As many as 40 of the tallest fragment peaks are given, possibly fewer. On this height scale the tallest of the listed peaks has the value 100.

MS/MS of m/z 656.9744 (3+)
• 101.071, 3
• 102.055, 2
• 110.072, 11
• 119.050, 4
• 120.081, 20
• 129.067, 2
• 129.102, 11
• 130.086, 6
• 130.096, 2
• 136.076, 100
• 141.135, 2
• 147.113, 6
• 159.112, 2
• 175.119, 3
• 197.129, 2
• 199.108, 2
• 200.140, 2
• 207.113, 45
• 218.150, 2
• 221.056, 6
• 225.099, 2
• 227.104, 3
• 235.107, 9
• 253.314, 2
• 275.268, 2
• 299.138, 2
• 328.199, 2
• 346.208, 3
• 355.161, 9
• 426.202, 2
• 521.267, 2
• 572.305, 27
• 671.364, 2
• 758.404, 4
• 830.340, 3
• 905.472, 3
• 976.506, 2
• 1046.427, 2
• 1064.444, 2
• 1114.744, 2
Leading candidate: AYYDSHQQAFSVPEQAK (99%)
Modifications: none | Elemental formula: C88H125N23O29 | Theoretical neutral mass: 1967.9014 Da | Intensity explained: 89% | Protein: Periplasmic chaperone PpiD (H16_A1499, Q0KBJ0) | Taxon: Cupriavidus necator | Neutral mass: 1967.901 Da | Residues the ladder does not order: A1-Y2, Y3-Q8, S11-V12, P13-E14
Assigned peaks: 147.113 -> y1 | 218.150 -> y2 | 346.208 -> y3 | 572.305 -> y5 | 758.404 -> y7 | 905.472 -> y8 | 976.506 -> y9 | 235.107 -> b2 | 1064.444 -> b9 | 129.102 -> y1-H2O | 130.086 -> y1-NH3 | 200.140 -> y2-H2O | 328.199 -> y3-H2O | 1046.427 -> b9-H2O | 207.113 -> a2 | 197.129 -> int. VP | 199.108 -> int. PE-CO | 225.099 -> int. SH | 227.104 -> int. PE | 355.161 -> int. PEQ | 101.071 -> imm Q | 102.055 -> imm E | 110.072 -> imm H | 120.081 -> imm F | 136.076 -> imm Y

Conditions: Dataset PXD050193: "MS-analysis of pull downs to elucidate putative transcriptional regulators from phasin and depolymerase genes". Taxon: Cupriavidus necator H16. The sample: strain: Re2058/pCB113 (derived from H16); material: promoter pull-down eluate from crude protein extract; medium: mineral salts medium with canola oil and urea; treatment: promoter DNA pull-down. Proteins were subjected to digestion with trypsin. Source instrument: Q Exactive HF. Multiply charged fragments may be listed at their singly charged m/z, since the data were charge-deconvoluted.